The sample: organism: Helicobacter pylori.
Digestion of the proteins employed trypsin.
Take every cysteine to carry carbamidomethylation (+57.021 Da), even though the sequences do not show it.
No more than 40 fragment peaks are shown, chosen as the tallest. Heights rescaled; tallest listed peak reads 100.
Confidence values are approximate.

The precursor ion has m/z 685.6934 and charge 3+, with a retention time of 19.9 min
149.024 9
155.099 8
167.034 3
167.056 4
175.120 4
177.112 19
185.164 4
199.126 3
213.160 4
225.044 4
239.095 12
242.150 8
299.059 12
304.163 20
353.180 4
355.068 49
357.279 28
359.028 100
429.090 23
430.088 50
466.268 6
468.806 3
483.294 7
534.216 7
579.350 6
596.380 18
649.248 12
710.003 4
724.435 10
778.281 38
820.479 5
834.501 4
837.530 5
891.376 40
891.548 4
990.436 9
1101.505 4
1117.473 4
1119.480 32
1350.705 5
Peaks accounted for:
y1 +R: 175.120
y2 +E: 304.163
y4 +DD: 534.216
y5 +D: 649.248
y6 +E: 778.281
y7 +L: 891.376
y8 +V: 990.436
y9 +E: 1119.480
b2 +QL: 242.150
b4 +QL: 483.294
b5 +I: 596.380
b6 +Q: 724.435
b7 +L: 837.530
b3-NH3: 353.180
b4-NH3: 466.268
b5-NH3: 579.350
b7-NH3: 820.479
Possible peptides: {"QLQLIQLVEVLEDDDER": "99%"}
PTMs: none
Calculated monoisotopic mass: 2054.0532 Da
From protein: Transcription termination/antitermination protein NusA (nusA, Q9ZJA6)
Location: 52-68
Protein's organism: Helicobacter pylori
Residues whose order the peaks leave open: Q1-L2, Q3-L4